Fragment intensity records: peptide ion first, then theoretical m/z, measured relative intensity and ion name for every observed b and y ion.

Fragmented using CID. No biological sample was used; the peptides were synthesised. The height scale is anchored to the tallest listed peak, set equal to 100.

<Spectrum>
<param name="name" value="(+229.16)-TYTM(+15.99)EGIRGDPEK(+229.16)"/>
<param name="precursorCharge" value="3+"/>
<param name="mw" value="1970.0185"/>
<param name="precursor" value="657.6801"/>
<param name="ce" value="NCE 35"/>
<mz>376.276 550.817 602.371 685.335 871.407</mz>
<relInt>9.1 22.7 90.9 100.0 9.1</relInt>
<ion>"y1+" "y8++" "y3+" "b10++" "b5+"</ion>
</Spectrum>

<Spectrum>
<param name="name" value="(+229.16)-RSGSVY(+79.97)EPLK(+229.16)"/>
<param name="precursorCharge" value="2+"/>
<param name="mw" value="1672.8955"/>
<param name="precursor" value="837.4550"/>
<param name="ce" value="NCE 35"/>
<mz>376.276 386.271 473.303 489.360 530.325 586.413 593.279 601.307 617.357 649.821 715.455 716.425 958.485 959.455 1057.553 1088.498 1144.585 1185.550 1201.607 1288.639 1298.634</mz>
<relInt>50.0 22.0 5.0 5.0 8.0 100.0 2.0 2.0 8.0 2.0 13.0 15.0 12.0 12.0 6.0 72.0 10.0 4.0 13.0 23.0 36.0</relInt>
<ion>"y1+" "b1+" "b2+" "y2+" "b3+" "y3+" "b8++" "y8++" "b4+" "b9++" "y4+" "b5+" "y5+" "b6+" "y6+" "b7+" "y7+" "b8+" "y8+" "y9+" "b9+"</ion>
</Spectrum>

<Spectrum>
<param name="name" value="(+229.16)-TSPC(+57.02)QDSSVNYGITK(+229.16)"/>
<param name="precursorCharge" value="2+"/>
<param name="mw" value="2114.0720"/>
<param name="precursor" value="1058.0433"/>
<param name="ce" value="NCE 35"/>
<mz>331.218 376.276 418.250 477.323 590.407 647.429 675.333 803.392 810.492 849.422 892.938 918.419 924.535 1005.451 1023.604 1092.483 1110.636 1191.551 1197.668 1305.594 1312.695 1440.753 1468.658 1525.679 1600.784 1638.763 1697.837 1739.811 1784.869</mz>
<relInt>6.0 14.0 18.0 30.0 6.0 34.0 6.0 9.0 26.0 5.0 3.0 100.0 42.0 10.0 13.0 15.0 13.0 17.0 93.0 19.0 13.0 9.0 14.0 10.0 3.0 15.0 26.0 8.0 10.0</relInt>
<ion>"b1+" "y1+" "b2+" "y2+" "y3+" "y4+" "b4+" "b5+" "y5+" "y13++" "y14++" "b6+" "y6+" "b7+" "y7+" "b8+" "y8+" "b9+" "y9+" "b10+" "y10+" "y11+" "b11+" "b12+" "y12+" "b13+" "y13+" "b14+" "y14+"</ion>
</Spectrum>

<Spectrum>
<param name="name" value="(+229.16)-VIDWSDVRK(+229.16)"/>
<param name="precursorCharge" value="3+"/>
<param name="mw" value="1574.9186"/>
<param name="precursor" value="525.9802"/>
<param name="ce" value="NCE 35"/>
<mz>316.226 329.239 376.276 510.295 557.350 600.832 624.351 945.488</mz>
<relInt>100.0 1.0 6.0 60.0 25.0 7.0 2.0 28.0</relInt>
<ion>"y3++" "b1+" "y1+" "y6++" "b3+" "b8++" "y8++" "b6+"</ion>
</Spectrum>

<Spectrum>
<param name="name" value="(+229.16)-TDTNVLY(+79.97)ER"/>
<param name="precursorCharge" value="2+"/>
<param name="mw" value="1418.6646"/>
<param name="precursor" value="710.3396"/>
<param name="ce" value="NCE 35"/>
<mz>304.162 331.218 446.245 547.292 660.275 661.335 759.344 760.404 873.488 974.434 1089.461 1116.518 1245.560</mz>
<relInt>2.0 5.0 39.0 10.0 20.0 100.0 8.0 17.0 28.0 54.0 7.0 6.0 16.0</relInt>
<ion>"y2+" "b1+" "b2+" "b3+" "y4+" "b4+" "y5+" "b5+" "b6+" "y7+" "y8+" "b7+" "b8+"</ion>
</Spectrum>

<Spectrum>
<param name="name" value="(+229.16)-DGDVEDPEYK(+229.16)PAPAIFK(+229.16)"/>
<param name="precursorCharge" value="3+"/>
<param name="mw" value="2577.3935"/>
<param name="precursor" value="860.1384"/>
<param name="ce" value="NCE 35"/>
<mz>345.197 376.276 402.219 402.763 486.808 517.246 523.344 616.314 636.428 665.437 707.465 745.357 746.968 803.904 804.518 811.490 860.016 875.555 887.949 917.529 936.475 957.436 971.994 972.608 982.051 1028.536 1031.585 1086.479 1089.098 1102.070 1117.609 1249.542 1329.866 1606.800</mz>
<relInt>16.0 19.0 5.0 1.0 1.0 63.0 18.0 12.0 10.0 9.0 4.0 41.0 82.0 49.0 90.0 7.0 15.0 6.0 21.0 11.0 2.0 3.0 9.0 100.0 3.0 6.0 33.0 10.0 3.0 5.0 16.0 4.0 2.0 1.0</relInt>
<ion>"b1+" "y1+" "b2+" "y5++" "y7++" "b3+" "y2+" "b4+" "y3+" "y8++" "y4+" "b5+" "y9++" "b10++" "y5+" "y10++" "y11++" "y6+" "b12++" "y12++" "b13++" "b7+" "b14++" "y7+" "y13++" "b15++" "y14++" "b8+" "y15++" "b16++" "y16++" "b9+" "y8+" "b10+"</ion>
</Spectrum>

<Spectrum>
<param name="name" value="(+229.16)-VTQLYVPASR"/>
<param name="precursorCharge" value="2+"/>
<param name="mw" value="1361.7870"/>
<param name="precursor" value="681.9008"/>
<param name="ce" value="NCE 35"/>
<mz>329.239 333.188 430.286 529.309 558.345 671.429 692.373 805.457 834.492 933.561 1034.563 1101.651 1188.683</mz>
<relInt>26.0 1.0 48.0 13.0 22.0 27.0 27.0 21.0 49.0 100.0 78.0 5.0 8.0</relInt>
<ion>"b1+" "y3+" "b2+" "y5+" "b3+" "b4+" "y6+" "y7+" "b5+" "b6+" "y9+" "b8+" "b9+"</ion>
</Spectrum>